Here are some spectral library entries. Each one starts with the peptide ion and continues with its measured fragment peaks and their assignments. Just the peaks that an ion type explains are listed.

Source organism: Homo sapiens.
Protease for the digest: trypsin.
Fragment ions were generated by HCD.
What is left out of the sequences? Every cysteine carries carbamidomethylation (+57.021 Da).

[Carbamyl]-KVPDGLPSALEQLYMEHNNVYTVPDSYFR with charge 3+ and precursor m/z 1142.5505
120.08	287	immonium F
136.08	93	immonium Y
172.11	238	b1
175.12	167	y1
243.18	168	a2
253.17	238	b2-H2O
254.15	105	b2-NH3
270.11	588	internal-PDG
271.18	356	b2
286.14	312	internal-DGL
355.20	607	internal-GLPS
367.20	141	b7-NH3++
369.21	96	internal-LPSA
371.19	102	internal-LEQ
383.19	430	internal-PDGL
433.21	198	y7-H2O++
484.28	107	internal-LEQL
498.26	111	internal-PSALE
572.28	694	y4
626.31	137	internal-PSALEQ
636.33	124	b6-NH3
653.36	123	b6
784.36	999	y6
883.43	122	y7
984.48	361	y8
1017.95	90	y16++
1147.54	476	y9
1246.60	109	y10
1360.65	221	y11
1378.14	106	y23-H2O++
1387.14	343	y23++
1387.65	763	y23++ 13C
1474.70	268	y12
1578.24	239	y27++
1611.74	135	y13
1627.77	139	y28++
1740.77	138	y14
1871.82	110	y15
Probability: 0.99

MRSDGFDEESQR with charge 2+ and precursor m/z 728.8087
102.06	47	immonium E
104.05	162	immonium M
175.12	570	y1
271.12	327	b2-NH3
286.15	53	y2-NH3
288.15	142	b2
373.18	48	y3-NH3
390.21	367	y3
490.21	963	b4
502.23	130	y4-NH3
519.25	304	y4
648.29	999	y5
694.30	99	b6
719.82	322	precursor-H2O++
720.30	501	precursor-NH3++
763.32	162	y6
809.32	947	b7
938.36	220	b8
967.41	981	y8
1067.41	369	b9
1082.43	115	y9
1154.44	57	b10
1169.48	481	y10
1282.49	177	b11
Probability: 0.90

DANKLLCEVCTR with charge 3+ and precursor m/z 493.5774
102.06	331	immonium E
133.04	381	immonium C(cam)
159.08	999	a2
175.12	667	y1
187.07	326	b2
276.17	324	y2
356.23	126	internal-NKL
429.21	83	b4
436.20	951	y3
524.28	222	b5-H2O
535.26	884	y4
542.29	276	b5
589.80	72	y9++
646.82	203	y10++
655.38	257	b6
664.31	808	y5
824.33	575	y6
937.42	397	y7
944.45	128	b8
1050.50	348	y8
Probability: 0.99